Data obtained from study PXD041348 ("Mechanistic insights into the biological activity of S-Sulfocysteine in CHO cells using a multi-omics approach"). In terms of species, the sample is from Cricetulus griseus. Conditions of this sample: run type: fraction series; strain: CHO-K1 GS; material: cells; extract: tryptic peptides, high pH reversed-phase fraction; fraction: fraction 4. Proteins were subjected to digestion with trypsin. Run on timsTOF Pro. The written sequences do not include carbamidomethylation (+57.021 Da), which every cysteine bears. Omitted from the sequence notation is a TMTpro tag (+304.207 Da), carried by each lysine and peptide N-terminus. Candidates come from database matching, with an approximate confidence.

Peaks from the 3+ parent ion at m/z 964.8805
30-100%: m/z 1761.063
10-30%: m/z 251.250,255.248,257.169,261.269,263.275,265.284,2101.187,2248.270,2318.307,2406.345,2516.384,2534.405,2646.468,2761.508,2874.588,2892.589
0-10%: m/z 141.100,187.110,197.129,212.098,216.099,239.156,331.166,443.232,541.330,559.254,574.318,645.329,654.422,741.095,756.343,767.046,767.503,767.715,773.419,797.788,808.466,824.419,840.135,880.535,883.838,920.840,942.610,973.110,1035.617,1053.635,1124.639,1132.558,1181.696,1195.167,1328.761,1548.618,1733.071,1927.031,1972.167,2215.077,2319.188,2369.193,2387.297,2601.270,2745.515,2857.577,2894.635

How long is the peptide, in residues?
Length: 20 residues.

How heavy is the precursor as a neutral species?
(m/z − 1.00728) × 3 = 2891.620 Da.

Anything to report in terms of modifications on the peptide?
No modifications to list.

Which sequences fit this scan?
HVILGTQQFKPNEFASQINL
Est. probability: 0.99

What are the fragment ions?
m/z 574.318: y_5
m/z 1132.558: y_10
m/z 654.422: b_3
m/z 767.503: b_4
m/z 1053.635: b_7
m/z 1181.696: b_8
m/z 1328.761: b_9
m/z 1761.063: b_10
m/z 1972.167: b_12
m/z 2101.187: b_13
m/z 2248.270: b_14
m/z 1124.639: b_14++
m/z 2406.345: b_16
m/z 2534.405: b_17
m/z 2761.508: b_19
m/z 1035.617: b_7-H2O
m/z 1195.167: b_16-NH3++
m/z 2516.384: b_17-H2O
m/z 1733.071: a_10
m/z 216.099: int SQ
m/z 559.254: int PNEFA

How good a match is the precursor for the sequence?
The expected m/z is 964.8791, making the error +1.5 ppm.